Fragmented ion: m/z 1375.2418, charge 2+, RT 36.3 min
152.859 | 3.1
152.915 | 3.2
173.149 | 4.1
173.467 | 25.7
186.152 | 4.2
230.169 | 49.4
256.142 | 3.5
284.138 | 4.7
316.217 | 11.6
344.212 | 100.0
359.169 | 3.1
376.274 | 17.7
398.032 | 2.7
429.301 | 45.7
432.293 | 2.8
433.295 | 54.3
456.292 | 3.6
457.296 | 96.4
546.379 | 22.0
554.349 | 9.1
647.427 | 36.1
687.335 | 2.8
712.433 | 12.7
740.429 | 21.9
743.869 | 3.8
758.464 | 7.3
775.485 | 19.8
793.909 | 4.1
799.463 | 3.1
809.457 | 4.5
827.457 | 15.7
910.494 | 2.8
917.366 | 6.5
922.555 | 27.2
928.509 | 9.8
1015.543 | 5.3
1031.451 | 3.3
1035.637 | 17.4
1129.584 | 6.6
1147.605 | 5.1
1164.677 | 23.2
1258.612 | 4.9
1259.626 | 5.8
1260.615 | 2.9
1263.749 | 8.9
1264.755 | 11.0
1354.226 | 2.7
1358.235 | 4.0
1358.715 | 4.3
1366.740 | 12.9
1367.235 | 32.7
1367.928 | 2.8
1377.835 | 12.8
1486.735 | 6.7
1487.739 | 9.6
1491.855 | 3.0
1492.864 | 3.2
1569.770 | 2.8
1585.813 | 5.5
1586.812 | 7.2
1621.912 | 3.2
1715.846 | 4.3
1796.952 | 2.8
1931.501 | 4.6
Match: [TMT6plex]-NLPWSTSNEDLVELFQTIGK[TMT6plex]
Est. probability: 0.99
Elemental formula: C119[13C]8H199N27[15N]2O38
Calculated monoisotopic mass: 2748.4740 Da
Precursor mass error: -1.8 ppm
Share of listed intensity explained: 86%
Bonds covered: 18 of 19
Protein's organism: Chaetomium thermophilum
Observed mass: 2748.469 Da
Assignments:
152.859 | 3.1 (?)
152.915 | 3.2 (?)
173.149 | 4.1 (?)
173.467 | 25.7 (?)
186.152 | 4.2 (?)
230.169 | 49.4 (intact tag)
256.142 | 3.5 (int. PW-CO)
284.138 | 4.7 (int. PW)
316.217 | 11.6 (a1)
344.212 | 100.0 (b1)
359.169 | 3.1 (?)
376.274 | 17.7 (y1)
398.032 | 2.7 (?)
429.301 | 45.7 (a2)
432.293 | 2.8 (?)
433.295 | 54.3 (y2)
456.292 | 3.6 (?)
457.296 | 96.4 (b2)
546.379 | 22.0 (y3)
554.349 | 9.1 (b3)
647.427 | 36.1 (y4)
687.335 | 2.8 (?)
712.433 | 12.7 (a4)
740.429 | 21.9 (b4)
743.869 | 3.8 (?)
758.464 | 7.3 (y5-NH3)
775.485 | 19.8 (y5)
793.909 | 4.1 (?)
799.463 | 3.1 (a5)
809.457 | 4.5 (b5-H2O)
827.457 | 15.7 (b5)
910.494 | 2.8 (b6-H2O)
917.366 | 6.5 (?)
922.555 | 27.2 (y6)
928.509 | 9.8 (b6)
1015.543 | 5.3 (b7)
1031.451 | 3.3 (?)
1035.637 | 17.4 (y7)
1129.584 | 6.6 (b8)
1147.605 | 5.1 (?)
1164.677 | 23.2 (y8)
1258.612 | 4.9 (b9)
1259.626 | 5.8 (b9 iso1)
1260.615 | 2.9 (?)
1263.749 | 8.9 (y9)
1264.755 | 11.0 (y9 iso1)
1354.226 | 2.7 (?)
1358.235 | 4.0 (?)
1358.715 | 4.3 (?)
1366.740 | 12.9 (p-NH3 2+)
1367.235 | 32.7 (p-NH3 2+ iso1)
1367.928 | 2.8 (?)
1377.835 | 12.8 (?)
1486.735 | 6.7 (b11)
1487.739 | 9.6 (b11 iso1)
1491.855 | 3.0 (y11)
1492.864 | 3.2 (y11 iso1)
1569.770 | 2.8 (?)
1585.813 | 5.5 (b12)
1586.812 | 7.2 (b12 iso1)
1621.912 | 3.2 (?)
1715.846 | 4.3 (?)
1796.952 | 2.8 (?)
1931.501 | 4.6 (?)

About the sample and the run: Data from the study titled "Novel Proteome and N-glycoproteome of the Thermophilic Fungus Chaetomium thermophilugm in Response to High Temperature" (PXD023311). The sample is from Thermochaetoides thermophila. Conditions of this sample: strain: CGMCC 3.17990; material: mycelium; medium: CCM medium; time: 3 days growth; temperature: 30, 50 and 55 °C mixed in one TMT set; fraction: 12. The peptides come from proteins digested with trypsin. Recorded with HCD fragmentation (instrument: Q Exactive Plus).